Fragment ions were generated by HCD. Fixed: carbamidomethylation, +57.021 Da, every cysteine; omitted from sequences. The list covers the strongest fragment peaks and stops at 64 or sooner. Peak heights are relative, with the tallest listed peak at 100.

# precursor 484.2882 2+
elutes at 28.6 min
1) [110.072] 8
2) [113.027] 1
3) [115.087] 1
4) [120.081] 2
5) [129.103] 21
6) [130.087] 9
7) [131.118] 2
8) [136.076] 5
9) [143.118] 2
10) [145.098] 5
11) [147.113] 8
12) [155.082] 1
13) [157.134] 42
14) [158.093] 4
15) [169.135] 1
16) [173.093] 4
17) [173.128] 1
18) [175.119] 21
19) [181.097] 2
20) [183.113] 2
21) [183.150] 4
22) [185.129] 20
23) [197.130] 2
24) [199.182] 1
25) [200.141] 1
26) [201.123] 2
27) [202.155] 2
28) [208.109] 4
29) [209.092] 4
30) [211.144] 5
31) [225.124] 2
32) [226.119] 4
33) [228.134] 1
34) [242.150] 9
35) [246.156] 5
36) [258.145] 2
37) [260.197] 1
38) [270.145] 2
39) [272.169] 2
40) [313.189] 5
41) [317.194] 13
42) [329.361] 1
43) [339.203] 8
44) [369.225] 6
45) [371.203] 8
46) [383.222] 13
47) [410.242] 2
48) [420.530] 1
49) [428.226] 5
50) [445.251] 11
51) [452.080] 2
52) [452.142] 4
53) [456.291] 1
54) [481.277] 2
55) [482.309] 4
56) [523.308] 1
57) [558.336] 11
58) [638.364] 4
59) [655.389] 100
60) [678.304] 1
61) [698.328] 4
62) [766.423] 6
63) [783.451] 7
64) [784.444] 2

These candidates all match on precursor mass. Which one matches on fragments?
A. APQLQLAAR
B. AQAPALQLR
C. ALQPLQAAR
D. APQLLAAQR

Which one? C, ALQPLQAAR.

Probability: 99%
Fragment matches: {"y1": 175.119, "y2": 246.156, "y3": 317.194, "y4": 445.251, "y5": 558.336, "y6": 655.389, "y7": 783.451, "b2": 185.129, "b3": 313.189, "b4": 410.242, "y1-NH3": 158.093, "y4-NH3": 428.226, "y6-NH3": 638.364, "y7-NH3": 766.423, "a2": 157.134, "internal PL-CO": 183.150, "internal PL": 211.144, "internal QP": 226.119, "internal LQ": 242.150, "internal LQP": 339.203, "internal PLQAA": 481.277}